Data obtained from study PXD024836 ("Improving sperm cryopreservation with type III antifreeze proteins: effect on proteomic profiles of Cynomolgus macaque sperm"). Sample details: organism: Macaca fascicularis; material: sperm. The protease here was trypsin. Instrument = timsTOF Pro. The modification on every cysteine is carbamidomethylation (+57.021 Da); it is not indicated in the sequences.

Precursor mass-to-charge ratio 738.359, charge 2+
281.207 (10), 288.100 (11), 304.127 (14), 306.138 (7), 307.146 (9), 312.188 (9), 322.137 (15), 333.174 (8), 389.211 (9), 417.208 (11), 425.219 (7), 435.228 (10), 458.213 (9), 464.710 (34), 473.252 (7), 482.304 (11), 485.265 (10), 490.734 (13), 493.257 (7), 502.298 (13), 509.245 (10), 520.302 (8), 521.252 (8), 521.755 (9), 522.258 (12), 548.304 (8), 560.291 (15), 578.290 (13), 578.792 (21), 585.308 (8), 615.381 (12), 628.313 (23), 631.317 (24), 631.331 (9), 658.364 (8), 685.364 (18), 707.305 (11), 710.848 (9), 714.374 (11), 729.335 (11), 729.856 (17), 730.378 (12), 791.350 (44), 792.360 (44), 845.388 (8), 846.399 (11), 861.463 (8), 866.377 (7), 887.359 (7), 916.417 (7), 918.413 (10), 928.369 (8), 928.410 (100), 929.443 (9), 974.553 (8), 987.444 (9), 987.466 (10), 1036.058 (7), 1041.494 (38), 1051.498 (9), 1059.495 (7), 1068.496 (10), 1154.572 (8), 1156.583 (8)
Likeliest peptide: GYTLLHCAAAWGR (prob. 99%)
Share of listed intensity explained: 52%
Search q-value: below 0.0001
Residues whose order the peaks leave open: G1-Y2, A10-R13
Peaks accounted for: [(304.13, "b(3)-18"), (322.14, "b(3)"), (417.21, "b(4)-18"), (435.23, "b(4)"), (464.71, "y(8)^2"), (521.25, "y(9)^2"), (521.76, "y(9)^2 isotope"), (522.26, "y(9)^2 2nd isotope"), (548.30, "b(5)"), (560.29, "y(5)"), (628.31, "y(11)^2"), (631.33, "y(6)"), (685.36, "b(6)"), (729.86, "prec-17^2"), (791.35, "y(7)"), (792.36, "y(7) isotope"), (845.39, "b(7)"), (916.42, "b(8)"), (928.41, "y(8)"), (987.47, "b(9)"), (1041.49, "y(9)"), (1154.57, "y(10)")]